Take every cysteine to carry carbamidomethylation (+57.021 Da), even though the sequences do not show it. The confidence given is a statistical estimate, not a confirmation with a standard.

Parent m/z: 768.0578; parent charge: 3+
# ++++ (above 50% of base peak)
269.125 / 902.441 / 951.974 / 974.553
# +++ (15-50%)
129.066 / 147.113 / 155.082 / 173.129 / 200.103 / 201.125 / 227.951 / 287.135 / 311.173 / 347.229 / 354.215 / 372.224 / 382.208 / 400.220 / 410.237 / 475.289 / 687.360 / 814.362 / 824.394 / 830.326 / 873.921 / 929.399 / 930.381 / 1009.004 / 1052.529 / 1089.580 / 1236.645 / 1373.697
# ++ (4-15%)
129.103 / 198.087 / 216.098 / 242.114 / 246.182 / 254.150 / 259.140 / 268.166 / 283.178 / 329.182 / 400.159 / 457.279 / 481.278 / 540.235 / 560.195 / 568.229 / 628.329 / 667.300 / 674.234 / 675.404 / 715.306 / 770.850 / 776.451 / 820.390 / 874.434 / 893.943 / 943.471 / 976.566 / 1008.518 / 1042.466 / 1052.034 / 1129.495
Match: AGASIVGVNCHFDPTTSLQTVK (prob. 99%)
Mods: only the fixed ones; Theoretical neutral mass: 2301.1423 Da; Explained intensity: 71%; Bond coverage: 17 of 21; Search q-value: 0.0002; Measured neutral mass: 2301.152 Da; Order not shown by the fragments: A1-G2, N9-C10, P14-T15, S17-L18
Annotated peaks: 974.553 y9; 951.974 y17^2; 902.441 y16^2; 269.125 b4-H2O; 1089.580 y10; 382.208 b5-H2O; 311.173 SLQ-H2O internal; 129.066 b2; 287.135 b4; 372.224 a5; 1236.645 y11; 200.103 b3; 173.129 SI-CO internal; 347.229 y3; 824.394 y14^2; 687.360 y12^2; 201.125 SI internal; 1373.697 y12; 400.220 b5; 1052.529 y19^2 13C; 147.113 y1; 475.289 y4; 873.921 y15^2; 1008.518 y18^2; 198.087 GAS-H2O internal; 776.451 y7; 129.103 y1-H2O; 675.404 y6; 246.182 y2; 1052.034 y19^2; 259.140 a4; 329.182 SLQ internal; 481.278 b6-H2O; 400.159 HFD internal; 216.098 GAS internal; 560.195 CHFD internal; 628.329 PTTSLQ internal; 457.279 y4-H2O

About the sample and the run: Organisms in this study: Mus musculus and Heterocephalus glaber. Conditions of this sample: extract: in-gel tryptic digest. Peptides were produced with trypsin as the protease. The instrument was Orbitrap Exploris 480, and the fragmentation method was HCD.